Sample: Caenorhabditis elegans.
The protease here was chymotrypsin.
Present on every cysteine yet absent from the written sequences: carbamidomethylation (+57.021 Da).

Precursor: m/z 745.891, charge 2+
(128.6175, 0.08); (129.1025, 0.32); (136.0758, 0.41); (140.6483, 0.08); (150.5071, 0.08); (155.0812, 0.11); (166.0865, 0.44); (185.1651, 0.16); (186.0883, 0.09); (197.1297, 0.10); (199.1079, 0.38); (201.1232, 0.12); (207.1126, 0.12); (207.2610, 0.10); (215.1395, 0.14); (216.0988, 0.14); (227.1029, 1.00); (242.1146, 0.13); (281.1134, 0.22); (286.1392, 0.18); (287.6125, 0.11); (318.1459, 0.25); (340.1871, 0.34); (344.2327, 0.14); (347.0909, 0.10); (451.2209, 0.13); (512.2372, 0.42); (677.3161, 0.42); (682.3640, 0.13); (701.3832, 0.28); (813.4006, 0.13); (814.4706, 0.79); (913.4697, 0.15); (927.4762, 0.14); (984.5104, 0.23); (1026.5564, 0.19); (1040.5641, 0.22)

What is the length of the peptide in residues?
13 residues.

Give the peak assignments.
[(166.0865, "y1"), (281.1134, "y2"), (451.2209, "y4"), (677.3161, "y6"), (344.2327, "b3"), (701.3832, "b6"), (814.4706, "b7"), (1040.5641, "b9"), (199.1079, "b2-NH3"), (286.1392, "IGD internal"), (340.1871, "IPE internal"), (512.2372, "PEIGD internal")]

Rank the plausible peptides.
SKKEDLIPEIGDF
P(correct): 99%
Close rivals: -

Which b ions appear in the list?
b3, b6, b7 and b9.